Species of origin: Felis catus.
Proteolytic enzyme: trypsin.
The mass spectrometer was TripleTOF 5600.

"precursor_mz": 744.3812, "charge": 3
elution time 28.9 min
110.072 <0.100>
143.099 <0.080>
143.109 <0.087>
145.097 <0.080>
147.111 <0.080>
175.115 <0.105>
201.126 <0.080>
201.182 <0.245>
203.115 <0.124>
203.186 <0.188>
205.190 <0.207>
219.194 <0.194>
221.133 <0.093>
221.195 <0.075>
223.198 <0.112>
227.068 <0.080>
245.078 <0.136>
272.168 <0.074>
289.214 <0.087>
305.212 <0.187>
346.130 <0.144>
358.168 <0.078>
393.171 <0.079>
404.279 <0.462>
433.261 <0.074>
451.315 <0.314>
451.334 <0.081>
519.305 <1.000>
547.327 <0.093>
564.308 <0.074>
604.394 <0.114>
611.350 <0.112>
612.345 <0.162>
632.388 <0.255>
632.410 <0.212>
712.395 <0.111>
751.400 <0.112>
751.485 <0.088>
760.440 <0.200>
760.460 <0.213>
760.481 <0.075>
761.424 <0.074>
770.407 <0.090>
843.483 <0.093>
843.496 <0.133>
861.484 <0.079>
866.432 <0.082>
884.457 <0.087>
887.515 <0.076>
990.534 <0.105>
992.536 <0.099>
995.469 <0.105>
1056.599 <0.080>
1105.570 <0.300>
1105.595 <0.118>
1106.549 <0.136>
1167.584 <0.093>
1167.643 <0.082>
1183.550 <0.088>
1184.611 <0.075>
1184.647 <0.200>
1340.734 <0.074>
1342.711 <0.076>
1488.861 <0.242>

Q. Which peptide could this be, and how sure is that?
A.
1. (+304.21)-VDIQTEDLEDGTC(+57.02)K(+304.21), probability 99%

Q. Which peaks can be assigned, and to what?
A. 451.315 [y1], 611.350 [y2], 712.395 [y3], 884.457 [y5], 404.279 [b1], 519.305 [b2], 632.388 [b3], 760.460 [b4], 861.484 [b5], 990.534 [b6], 1105.570 [b7], 751.400 [y4-H2O], 866.432 [y5-H2O], 995.469 [y6-H2O], 843.483 [b5-H2O], 604.394 [a3], 305.212 [cleaved tag]

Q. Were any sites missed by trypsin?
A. There are none.

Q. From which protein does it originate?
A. Calponin-homology (CH) domain-containing protein (FLNB, A0ABI7YC43), residues 2076 to 2089.

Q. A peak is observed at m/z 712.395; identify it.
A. At m/z 712.395 the ion is y3, which denotes the last 3 residues (TCK), charge 1+.